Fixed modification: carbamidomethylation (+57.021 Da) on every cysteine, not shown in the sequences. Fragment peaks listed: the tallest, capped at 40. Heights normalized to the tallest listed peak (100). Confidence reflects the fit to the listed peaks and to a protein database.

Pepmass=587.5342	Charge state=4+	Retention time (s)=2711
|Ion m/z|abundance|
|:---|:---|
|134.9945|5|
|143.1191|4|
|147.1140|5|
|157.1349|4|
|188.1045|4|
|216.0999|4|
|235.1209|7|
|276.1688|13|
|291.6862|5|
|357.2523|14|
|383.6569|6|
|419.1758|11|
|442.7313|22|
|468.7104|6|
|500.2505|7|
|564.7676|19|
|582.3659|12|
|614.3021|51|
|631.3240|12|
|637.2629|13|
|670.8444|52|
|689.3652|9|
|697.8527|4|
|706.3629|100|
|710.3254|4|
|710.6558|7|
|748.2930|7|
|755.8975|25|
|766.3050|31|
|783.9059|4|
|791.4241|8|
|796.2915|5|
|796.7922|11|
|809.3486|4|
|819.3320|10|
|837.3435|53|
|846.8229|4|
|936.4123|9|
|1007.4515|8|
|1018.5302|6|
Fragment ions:
mz,ion
235.1209,b2
276.1688,y2
383.6569,b7²⁺
419.1758,b8²⁺
442.7313,y6²⁺
468.7104,b9²⁺
500.2505,y7²⁺
564.7676,y8²⁺
614.3021,y9²⁺
637.2629,b6
670.8444,y10²⁺
697.8527,y11-NH3²⁺
706.3629,y11²⁺
748.2930,b7-H2O
755.8975,y12²⁺
766.3050,b7
791.4241,y13²⁺
809.3486,a8
819.3320,b8-H2O
837.3435,b8
936.4123,b9
1007.4515,b10
Call: HPESGEEAVALVEDWHRETR
Confidence in the match: 0.99
Other possibilities: none found
Mods: none; Formula: C100H151N31O35; Protein: Zinc finger and SCAN domain-containing protein 20 (ZSCAN20, P17040); Position in protein: 115-134; Species: Homo sapiens; Order not fixed by the main ion series: H1-P2, E3-E6, W15-E18, T19-R20

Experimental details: The biological source of the sample is Homo sapiens. Protease: trypsin. Fragmented using HCD.